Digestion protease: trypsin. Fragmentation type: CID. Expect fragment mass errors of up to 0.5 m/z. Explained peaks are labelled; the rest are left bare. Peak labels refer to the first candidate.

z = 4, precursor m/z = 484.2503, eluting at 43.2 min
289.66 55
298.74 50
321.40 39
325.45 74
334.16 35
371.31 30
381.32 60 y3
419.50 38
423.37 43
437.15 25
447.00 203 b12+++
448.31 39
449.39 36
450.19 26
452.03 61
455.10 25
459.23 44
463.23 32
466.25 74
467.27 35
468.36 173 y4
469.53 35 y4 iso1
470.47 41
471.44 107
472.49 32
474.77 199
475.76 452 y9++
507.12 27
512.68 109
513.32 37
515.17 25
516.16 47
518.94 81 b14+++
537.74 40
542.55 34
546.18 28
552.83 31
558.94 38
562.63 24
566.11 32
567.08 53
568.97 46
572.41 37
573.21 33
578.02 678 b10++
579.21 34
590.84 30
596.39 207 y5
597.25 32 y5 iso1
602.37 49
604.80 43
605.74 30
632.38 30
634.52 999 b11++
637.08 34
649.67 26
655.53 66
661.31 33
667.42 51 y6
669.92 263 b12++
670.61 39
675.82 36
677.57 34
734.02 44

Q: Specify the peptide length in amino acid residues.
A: A total of 17 residues.

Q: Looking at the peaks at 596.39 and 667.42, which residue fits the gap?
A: Delta = 71.03; match: alanine (A) (residue mass 71.04).

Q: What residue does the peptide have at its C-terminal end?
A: Lysine, symbol K.

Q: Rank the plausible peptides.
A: RFIEDGHEVALAQSYAK
How sure: very high

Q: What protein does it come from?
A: Aspartate aminotransferase (A0A8W8JXT7), residues 262 to 278; it is shared, with other genes numbering 4.